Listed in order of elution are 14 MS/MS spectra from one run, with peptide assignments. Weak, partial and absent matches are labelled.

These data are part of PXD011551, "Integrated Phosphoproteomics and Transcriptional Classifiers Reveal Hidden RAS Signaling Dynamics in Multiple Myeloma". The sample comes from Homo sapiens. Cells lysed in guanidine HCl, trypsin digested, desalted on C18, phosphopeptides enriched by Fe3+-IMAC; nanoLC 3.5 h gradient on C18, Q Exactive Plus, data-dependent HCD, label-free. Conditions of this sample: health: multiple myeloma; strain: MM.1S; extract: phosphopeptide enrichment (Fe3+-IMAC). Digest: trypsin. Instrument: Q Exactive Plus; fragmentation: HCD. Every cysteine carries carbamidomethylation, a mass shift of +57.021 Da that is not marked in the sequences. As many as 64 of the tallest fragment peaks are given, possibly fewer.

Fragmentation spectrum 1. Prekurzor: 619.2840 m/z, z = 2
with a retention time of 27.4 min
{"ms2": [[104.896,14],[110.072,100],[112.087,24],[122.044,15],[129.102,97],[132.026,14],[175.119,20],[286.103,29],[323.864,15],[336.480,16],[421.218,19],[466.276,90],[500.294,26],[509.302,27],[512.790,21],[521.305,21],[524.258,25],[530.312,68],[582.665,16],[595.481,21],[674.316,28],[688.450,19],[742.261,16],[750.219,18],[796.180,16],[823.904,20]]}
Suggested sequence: unidentified

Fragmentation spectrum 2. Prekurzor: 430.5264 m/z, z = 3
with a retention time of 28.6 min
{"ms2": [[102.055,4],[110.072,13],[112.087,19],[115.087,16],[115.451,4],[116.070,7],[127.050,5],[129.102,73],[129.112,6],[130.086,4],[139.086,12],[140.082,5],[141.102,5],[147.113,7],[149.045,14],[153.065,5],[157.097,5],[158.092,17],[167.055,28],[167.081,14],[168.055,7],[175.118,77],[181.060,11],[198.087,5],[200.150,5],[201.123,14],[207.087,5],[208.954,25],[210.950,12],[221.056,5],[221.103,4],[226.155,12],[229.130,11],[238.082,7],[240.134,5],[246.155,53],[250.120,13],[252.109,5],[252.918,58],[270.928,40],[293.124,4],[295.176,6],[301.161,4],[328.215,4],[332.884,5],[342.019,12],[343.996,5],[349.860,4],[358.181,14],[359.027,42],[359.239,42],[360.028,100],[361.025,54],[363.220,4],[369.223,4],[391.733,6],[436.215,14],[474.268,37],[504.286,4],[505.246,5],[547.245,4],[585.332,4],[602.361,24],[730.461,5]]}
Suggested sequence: S(ph)QS(ph)PKKDIAR (0.98)
Peak annotations: 112.087 [Imm-R-NH3], 129.112 [Imm-R], 158.092 [y1-NH3], 175.118 [y1], 198.087 [b2-H3PO4], 229.130 [y2-NH3], 246.155 [y2], 359.239 [y3], 474.268 [y4], 585.332 [y5-NH3], 602.361 [y5], 730.461 [y6]

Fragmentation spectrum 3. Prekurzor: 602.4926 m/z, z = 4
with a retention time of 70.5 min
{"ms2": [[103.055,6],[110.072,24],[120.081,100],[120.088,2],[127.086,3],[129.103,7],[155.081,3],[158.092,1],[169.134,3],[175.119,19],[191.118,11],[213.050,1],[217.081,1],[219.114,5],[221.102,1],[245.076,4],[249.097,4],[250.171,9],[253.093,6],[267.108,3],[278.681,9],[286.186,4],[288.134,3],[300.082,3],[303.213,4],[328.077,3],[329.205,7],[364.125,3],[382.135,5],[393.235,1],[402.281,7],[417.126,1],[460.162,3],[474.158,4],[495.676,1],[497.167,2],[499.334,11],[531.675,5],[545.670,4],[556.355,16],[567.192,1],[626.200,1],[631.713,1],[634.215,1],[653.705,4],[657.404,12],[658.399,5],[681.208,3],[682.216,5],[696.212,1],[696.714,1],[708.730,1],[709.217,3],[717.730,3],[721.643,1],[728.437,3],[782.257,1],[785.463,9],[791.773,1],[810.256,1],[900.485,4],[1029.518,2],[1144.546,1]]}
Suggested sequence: no reliable match

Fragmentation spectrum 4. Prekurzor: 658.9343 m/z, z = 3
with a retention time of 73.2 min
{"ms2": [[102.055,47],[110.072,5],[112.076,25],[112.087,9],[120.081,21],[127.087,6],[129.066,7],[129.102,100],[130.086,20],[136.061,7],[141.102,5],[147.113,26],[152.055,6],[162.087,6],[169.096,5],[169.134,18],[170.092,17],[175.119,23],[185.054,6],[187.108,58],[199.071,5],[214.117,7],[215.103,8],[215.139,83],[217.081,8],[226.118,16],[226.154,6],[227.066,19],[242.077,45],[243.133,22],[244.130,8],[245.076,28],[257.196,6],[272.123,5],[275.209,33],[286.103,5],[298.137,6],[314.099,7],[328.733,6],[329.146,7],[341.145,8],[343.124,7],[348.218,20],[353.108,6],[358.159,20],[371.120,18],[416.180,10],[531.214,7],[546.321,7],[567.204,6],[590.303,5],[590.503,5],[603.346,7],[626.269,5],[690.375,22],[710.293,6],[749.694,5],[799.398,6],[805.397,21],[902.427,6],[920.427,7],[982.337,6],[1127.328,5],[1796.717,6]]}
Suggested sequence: unidentified

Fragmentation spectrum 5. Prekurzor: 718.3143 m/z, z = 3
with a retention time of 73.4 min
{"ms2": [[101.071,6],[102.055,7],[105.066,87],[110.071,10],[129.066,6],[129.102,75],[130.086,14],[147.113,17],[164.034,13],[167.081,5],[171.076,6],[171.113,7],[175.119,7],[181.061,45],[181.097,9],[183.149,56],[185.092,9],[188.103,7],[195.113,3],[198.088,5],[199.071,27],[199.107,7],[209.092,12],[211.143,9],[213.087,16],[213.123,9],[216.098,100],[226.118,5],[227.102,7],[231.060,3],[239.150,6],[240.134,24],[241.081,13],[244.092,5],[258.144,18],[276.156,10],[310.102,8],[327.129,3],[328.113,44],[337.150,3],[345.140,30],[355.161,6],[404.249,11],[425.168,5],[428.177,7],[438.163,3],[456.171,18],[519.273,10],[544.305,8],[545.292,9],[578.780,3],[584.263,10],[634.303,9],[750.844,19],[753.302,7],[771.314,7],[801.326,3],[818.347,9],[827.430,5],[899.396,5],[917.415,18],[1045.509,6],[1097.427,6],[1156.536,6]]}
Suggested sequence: no confident match

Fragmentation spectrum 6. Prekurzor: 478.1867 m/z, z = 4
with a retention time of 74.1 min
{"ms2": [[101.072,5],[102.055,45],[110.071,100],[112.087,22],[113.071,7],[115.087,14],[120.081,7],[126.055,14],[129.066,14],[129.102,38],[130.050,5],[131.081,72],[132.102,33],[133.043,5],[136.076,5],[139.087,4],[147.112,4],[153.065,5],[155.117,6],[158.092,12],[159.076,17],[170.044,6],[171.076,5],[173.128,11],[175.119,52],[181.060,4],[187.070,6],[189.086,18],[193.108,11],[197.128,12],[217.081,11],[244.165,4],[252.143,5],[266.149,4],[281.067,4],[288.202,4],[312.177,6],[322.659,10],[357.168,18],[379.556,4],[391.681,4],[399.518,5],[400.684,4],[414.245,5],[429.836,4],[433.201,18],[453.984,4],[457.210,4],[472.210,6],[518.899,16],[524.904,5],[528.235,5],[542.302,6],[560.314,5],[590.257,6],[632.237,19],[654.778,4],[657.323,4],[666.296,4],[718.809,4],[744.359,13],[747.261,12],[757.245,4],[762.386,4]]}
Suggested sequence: no confident match

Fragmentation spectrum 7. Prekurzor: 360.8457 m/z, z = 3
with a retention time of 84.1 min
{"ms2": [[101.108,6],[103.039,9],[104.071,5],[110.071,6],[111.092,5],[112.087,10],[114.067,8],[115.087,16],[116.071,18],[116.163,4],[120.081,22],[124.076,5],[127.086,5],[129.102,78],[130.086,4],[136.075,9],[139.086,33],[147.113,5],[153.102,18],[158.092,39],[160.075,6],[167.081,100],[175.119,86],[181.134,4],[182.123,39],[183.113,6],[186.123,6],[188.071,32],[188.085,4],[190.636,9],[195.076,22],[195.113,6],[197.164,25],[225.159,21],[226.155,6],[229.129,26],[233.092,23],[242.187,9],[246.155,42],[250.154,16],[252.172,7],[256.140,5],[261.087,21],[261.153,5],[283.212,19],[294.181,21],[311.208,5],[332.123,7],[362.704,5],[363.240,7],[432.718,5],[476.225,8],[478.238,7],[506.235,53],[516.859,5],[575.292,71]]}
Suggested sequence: unassigned

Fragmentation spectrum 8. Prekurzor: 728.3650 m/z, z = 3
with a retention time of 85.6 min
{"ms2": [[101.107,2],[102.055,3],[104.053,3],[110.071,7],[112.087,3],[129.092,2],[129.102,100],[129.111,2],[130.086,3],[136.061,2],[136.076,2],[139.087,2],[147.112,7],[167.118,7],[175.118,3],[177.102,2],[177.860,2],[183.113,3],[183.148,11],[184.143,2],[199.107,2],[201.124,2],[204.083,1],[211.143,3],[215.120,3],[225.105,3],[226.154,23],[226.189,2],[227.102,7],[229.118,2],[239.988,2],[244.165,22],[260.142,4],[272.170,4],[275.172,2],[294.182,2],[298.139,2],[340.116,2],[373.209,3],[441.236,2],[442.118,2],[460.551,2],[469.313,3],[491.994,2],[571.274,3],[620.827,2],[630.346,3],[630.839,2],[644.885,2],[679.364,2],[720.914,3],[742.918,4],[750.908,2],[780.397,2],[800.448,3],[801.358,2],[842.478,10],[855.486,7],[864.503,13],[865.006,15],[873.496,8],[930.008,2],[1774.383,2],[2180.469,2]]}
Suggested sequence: no peptide assigned

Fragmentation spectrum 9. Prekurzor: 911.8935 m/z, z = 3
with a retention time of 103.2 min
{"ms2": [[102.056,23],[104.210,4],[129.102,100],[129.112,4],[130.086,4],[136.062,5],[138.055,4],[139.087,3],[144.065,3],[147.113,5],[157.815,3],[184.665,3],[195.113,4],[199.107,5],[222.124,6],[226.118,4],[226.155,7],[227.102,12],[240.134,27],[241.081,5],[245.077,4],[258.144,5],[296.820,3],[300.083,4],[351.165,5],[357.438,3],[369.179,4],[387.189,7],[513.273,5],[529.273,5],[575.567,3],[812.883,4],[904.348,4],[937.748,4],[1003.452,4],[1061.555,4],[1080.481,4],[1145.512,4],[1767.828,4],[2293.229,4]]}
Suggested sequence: unknown

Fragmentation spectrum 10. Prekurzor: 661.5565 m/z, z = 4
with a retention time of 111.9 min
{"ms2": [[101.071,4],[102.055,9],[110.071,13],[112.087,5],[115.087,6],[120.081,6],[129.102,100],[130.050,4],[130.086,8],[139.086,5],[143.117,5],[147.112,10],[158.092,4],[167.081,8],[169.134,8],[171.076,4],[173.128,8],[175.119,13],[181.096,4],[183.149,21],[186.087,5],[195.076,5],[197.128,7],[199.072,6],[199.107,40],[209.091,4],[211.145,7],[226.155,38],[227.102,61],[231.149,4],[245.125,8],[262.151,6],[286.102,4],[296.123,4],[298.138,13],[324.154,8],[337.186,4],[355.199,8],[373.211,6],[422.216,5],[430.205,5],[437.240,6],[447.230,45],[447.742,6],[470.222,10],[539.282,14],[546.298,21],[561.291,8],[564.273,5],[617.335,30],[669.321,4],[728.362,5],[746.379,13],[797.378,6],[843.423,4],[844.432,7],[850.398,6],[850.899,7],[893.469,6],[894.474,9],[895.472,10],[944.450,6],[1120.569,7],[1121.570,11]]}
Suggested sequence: unknown

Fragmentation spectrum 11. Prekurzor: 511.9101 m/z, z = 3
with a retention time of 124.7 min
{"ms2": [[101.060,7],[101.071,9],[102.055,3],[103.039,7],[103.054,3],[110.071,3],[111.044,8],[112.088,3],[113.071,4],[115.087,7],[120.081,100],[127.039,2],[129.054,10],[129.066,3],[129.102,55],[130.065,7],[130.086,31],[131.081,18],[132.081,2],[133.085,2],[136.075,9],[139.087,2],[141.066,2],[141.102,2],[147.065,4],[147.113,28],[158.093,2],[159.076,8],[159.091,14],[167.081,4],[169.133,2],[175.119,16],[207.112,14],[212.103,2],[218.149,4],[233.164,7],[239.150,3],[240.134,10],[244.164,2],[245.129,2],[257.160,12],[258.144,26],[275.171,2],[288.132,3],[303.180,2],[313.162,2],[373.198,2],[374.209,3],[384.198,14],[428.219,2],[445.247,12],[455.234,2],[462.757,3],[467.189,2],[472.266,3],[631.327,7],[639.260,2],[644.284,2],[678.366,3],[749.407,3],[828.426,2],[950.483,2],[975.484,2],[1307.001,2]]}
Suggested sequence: none found

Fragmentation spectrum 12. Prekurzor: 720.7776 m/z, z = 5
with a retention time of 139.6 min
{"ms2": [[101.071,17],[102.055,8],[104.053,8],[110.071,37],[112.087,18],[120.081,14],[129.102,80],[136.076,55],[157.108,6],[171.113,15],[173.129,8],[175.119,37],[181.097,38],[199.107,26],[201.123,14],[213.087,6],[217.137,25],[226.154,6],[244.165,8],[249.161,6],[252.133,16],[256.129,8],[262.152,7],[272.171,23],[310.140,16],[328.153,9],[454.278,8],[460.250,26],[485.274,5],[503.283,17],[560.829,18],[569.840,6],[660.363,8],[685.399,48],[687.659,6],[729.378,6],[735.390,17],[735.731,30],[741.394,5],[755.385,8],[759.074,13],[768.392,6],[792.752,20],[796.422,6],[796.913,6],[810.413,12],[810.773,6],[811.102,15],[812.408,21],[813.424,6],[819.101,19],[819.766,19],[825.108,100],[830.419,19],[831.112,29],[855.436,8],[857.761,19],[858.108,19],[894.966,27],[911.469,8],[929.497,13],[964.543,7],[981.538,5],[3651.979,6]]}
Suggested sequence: unknown

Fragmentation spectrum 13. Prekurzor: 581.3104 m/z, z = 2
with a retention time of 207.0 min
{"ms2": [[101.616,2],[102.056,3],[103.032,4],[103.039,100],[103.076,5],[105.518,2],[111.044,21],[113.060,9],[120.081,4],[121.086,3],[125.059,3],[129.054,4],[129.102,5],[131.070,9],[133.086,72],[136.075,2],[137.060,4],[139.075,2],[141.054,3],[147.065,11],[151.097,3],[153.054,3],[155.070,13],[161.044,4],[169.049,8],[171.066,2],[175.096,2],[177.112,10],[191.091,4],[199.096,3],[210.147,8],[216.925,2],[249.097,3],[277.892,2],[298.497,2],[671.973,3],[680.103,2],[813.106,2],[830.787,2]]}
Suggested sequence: none found

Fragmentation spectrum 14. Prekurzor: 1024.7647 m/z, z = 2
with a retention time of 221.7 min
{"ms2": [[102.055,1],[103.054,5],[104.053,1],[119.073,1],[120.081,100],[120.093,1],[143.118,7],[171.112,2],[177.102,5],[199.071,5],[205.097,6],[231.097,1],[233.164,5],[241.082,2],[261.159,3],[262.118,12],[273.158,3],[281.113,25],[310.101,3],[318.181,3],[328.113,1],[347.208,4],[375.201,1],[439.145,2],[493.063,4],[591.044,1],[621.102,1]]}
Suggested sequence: not identified